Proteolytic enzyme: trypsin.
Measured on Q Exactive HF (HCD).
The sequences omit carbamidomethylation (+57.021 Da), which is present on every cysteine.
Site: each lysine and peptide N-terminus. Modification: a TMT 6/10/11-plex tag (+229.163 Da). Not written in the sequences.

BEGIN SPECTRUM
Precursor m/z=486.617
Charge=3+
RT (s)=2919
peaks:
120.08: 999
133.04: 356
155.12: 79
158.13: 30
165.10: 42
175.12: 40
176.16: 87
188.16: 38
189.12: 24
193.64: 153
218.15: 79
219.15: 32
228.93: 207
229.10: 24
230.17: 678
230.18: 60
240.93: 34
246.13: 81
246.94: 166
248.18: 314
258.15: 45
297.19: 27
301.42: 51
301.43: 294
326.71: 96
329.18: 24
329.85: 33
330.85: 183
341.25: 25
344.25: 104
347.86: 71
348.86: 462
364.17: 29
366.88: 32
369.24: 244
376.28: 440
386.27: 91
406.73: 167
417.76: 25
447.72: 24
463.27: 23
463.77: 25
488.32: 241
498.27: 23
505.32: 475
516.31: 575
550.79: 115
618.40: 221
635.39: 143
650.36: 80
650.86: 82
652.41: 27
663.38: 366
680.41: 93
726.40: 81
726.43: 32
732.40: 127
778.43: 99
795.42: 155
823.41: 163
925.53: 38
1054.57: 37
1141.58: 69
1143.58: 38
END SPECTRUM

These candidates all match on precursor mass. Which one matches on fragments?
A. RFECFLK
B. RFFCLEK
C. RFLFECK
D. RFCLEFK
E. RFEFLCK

Select B (RFFCLEK). The b and y ion matches total 3 for A, 7 for B, 3 for C, 3 for D and 3 for E.

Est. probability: 0.99
Annotated peaks: 376.28 [y1]; 505.32 [y2]; 618.40 [y3]; 778.43 [y4]; 386.27 [b1]; 193.64 [b1++]; 680.41 [b3]; 516.31 [b2-NH3]; 663.38 [b3-NH3]; 823.41 [b4-NH3]; 652.41 [a3]; 120.08 [imm. F]; 133.04 [imm. C(cam)]; 230.17 [intact tag]